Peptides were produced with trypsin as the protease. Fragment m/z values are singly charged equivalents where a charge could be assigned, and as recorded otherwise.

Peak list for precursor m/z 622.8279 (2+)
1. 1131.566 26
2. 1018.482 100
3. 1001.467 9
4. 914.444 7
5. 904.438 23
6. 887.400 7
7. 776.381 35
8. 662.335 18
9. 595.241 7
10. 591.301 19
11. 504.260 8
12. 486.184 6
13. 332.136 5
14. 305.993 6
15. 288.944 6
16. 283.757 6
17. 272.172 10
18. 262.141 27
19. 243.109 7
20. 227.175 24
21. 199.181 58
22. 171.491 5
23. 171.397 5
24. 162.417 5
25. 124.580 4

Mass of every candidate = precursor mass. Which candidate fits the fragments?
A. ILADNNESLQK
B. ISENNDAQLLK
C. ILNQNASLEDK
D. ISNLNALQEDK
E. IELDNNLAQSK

ILNQNASLEDK (C). For the b and y ions, the match counts are 3 for A, 1 for B, 9 for C, 2 for D and 1 for E.

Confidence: 99%
Fragment annotation: a2 (199.18), b2 (227.18), internal NQ (243.11), y2 (262.14), y4 (504.26), y5 (591.30), y6 (662.34), y7 (776.38), y8-NH3 (887.40), y8 (904.44), y9-NH3 (1001.47), y9 (1018.48), y10 (1131.57)